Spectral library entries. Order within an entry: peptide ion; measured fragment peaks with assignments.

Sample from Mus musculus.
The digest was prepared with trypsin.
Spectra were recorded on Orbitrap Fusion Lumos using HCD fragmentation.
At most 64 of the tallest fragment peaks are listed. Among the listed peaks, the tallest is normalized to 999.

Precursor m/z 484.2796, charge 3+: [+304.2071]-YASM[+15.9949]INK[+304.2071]
110.07	53	?
120.08	22	?
136.08	42	imm(Y)
141.07	34	?
153.07	191	?
154.05	18	?
169.13	29	?
173.15	18	?
175.12	31	?
178.26	53	?
178.27	22	?
183.11	24	?
194.65	30	?
210.03	21	?
217.06	51	internal SM[+15.9949]-18
220.65	50	?
228.13	20	internal IN
230.17	124	?
230.66	27	?
233.13	50	?
235.07	36	internal SM[+15.9949]
238.16	23	?
253.67	21	?
304.67	219	?
305.21	325	whole tag
323.22	36	?
332.19	40	?
346.19	42	?
355.20	21	?
378.19	47	?
388.29	247	?
388.73	82	?
397.74	110	?
433.26	24	?
440.28	113	a1
446.25	21	?
450.32	33	?
451.32	570	y1
452.23	34	?
461.30	71	?
466.32	18	?
468.28	569	b1
511.32	59	a2
539.32	578	b2
547.35	24	y2-18
548.34	152	y2-17
556.34	25	?
564.36	37	?
565.36	828	y2
576.33	89	?
598.35	67	a3
607.34	41	?
608.34	999	b3-18
612.26	20	?
625.35	24	?
626.35	621	b3
661.42	35	y3-17
678.45	198	y3
681.39	66	?
688.44	19	?
691.37	72	?
709.39	177	b4-64
755.37	110	b4-18
773.38	389	b4
Confidence in the match: 0.99

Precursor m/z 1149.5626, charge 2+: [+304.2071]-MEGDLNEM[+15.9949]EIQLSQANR
112.09	40	imm(R-17)
124.23	37	?
158.09	38	y1-17
175.12	212	y1
178.26	109	?
178.27	69	?
216.10	42	internal SQ
230.17	177	?
232.18	58	?
272.14	115	y2-17
281.15	43	?
289.16	71	y2
305.21	183	whole tag
311.17	39	?
343.17	36	y3-17
360.20	59	y3
408.26	191	a1
436.25	356	b1
437.20	44	?
488.26	51	y4
537.30	60	a2
565.30	191	b2
575.29	186	y5
622.32	53	b3
639.81	35	?
688.37	133	y6
695.85	143	?
696.35	144	?
709.85	60	?
737.35	488	b4
765.37	48	?
774.38	46	?
799.41	73	y7-17
816.43	301	y7
850.43	122	b5
929.52	153	y8
964.48	124	b6
1040.55	48	y9-18
1041.55	48	y9-18 M+1
1058.56	63	y9
1093.52	80	b7
1108.55	47	?
1109.06	136	?
1109.54	106	?
1117.56	175	precursor-64^2
1118.06	999	?
1124.57	144	?
1141.60	111	y10-64
1253.63	46	?
1270.64	70	y11-64
1305.60	66	b9-64
1367.65	37	?
1384.67	62	?
1385.69	94	?
1390.69	40	?
1418.69	37	b10-64
1497.77	174	y13-64
1498.77	318	?
1547.74	42	?
1596.77	36	?
1613.81	36	?
1669.81	61	y15-64
1670.83	133	?
1799.86	104	?
Confidence in the match: 0.99

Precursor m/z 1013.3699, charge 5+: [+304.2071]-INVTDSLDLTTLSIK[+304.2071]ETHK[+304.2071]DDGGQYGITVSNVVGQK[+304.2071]
173.13	66	internal VT-28
178.26	144	?
186.12	55	?
201.12	78	internal VT
202.08	79	internal SN
230.17	109	?
232.18	133	?
286.10	42	?
301.15	56	internal VSN
305.21	158	whole tag
316.15	71	internal VTD
316.21	42	?
357.73	43	?
366.73	71	?
388.29	98	?
390.30	51	a1
418.30	183	b1
451.32	493	y1
458.76	45	?
467.76	118	?
515.30	61	?
524.30	45	?
532.34	217	b2
562.35	56	y2-17
579.38	179	y2
619.37	85	y3-17
631.41	278	b3
635.40	53	?
636.40	999	y3
718.45	39	y4-17
730.90	36	?
732.46	105	b4
735.47	539	y4
834.54	62	y5
847.49	225	b5
915.75	40	?
916.00	42	?
916.51	95	b6-18
929.75	63	?
930.01	143	?
930.26	97	?
934.52	124	b6
948.58	51	y6
951.03	44	?
951.28	38	?
958.03	39	?
958.28	61	?
972.54	36	?
978.79	91	?
979.04	83	?
983.29	53	?
1035.62	55	y7
1047.60	69	b7
1161.62	41	?
1162.63	255	b8
1177.17	49	?
1211.66	39	?
1215.00	39	?
1220.66	43	?
1239.34	40	?
1239.67	101	?
1275.71	42	b9
1276.70	56	b27^3
1376.75	38	b10
Confidence in the match: 0.99

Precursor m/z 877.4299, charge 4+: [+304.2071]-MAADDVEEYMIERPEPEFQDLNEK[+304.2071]
102.06	63	imm(E)
120.08	182	imm(F)
136.08	309	imm(Y)
178.26	59	?
178.27	85	?
199.11	46	internal PE-28
201.12	102	internal VE-28
226.08	56	?
227.10	133	internal PE
229.12	65	internal VE
230.17	165	?
231.06	47	internal DD
241.08	53	internal EE-18
244.09	102	internal QD
259.09	161	internal EE
276.13	56	internal FQ
302.10	47	internal ADD
305.21	122	whole tag
374.17	44	internal MIE
388.29	96	?
391.16	93	internal FQD
404.70	48	?
436.25	177	b1
451.32	705	y1
454.23	156	?
507.29	185	b2
518.75	139	?
562.35	93	y2-18
578.33	163	b3
580.36	418	y2
583.27	117	?
617.26	131	internal PEFQD
677.38	160	y3-17
693.35	189	b4
694.41	516	y3
705.38	62	?
790.47	57	y4-17
807.49	125	y4
808.38	999	b5
905.49	64	y5-17
907.45	388	b6
915.44	49	?
922.52	135	y5
929.44	242	b13^2
935.50	70	?
999.45	89	?
1016.52	68	?
1024.54	50	y14^2
1028.49	108	?
1036.49	194	b7
1042.49	244	b15^2
1128.49	112	?
1141.53	69	?
1142.04	113	?
1146.53	50	b17-18^2
1155.53	246	b17^2
1165.54	357	b8
1215.07	59	?
1229.07	86	b18^2
1241.58	106	?
1328.60	66	b9
1350.61	147	b20^2
1372.63	68	?
1373.61	52	?
Confidence in the match: 0.99

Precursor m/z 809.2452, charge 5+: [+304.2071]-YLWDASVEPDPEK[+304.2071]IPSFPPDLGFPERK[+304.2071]
120.08	105	imm(F)
159.09	218	imm(W)
178.26	563	?
178.27	316	?
183.15	104	?
184.07	119	?
185.09	174	internal PS
213.09	207	internal PD
227.10	101	internal EP
230.17	197	?
256.09	189	?
294.18	182	?
302.11	213	internal WD
305.21	205	whole tag
323.23	180	?
329.19	394	?
330.21	418	?
372.75	134	?
384.22	129	?
388.29	276	?
418.30	547	?
436.25	90	?
441.74	98	?
451.32	125	y1
468.28	462	b1
487.28	122	y10^3
492.79	93	?
498.22	98	?
506.78	88	?
511.77	122	?
575.85	410	y7^2
581.36	999	b2
659.40	313	internal PEK[+304.2071]
681.89	188	y9^2
701.42	228	?
730.42	902	y10^2
753.41	119	?
757.42	125	?
767.44	336	b3
772.49	269	internal PEK[+304.2071]I
803.95	114	y11^2
854.83	248	y17^3
855.16	471	y17^3 M+1
871.48	228	internal PDPEK[+304.2071]
882.47	541	b4
895.99	534	y13^2
913.51	98	?
914.51	100	?
915.51	519	?
925.52	171	y19^3
948.00	183	?
953.51	206	b5
984.58	220	?
1005.05	133	?
1022.53	659	b6-18
1040.54	332	b6
1055.07	173	?
1150.69	113	y7
1160.15	92	?
1202.16	100	?
1268.64	139	b8
1362.77	138	y9
1459.84	182	y10
1790.97	137	y13
Confidence in the match: 0.99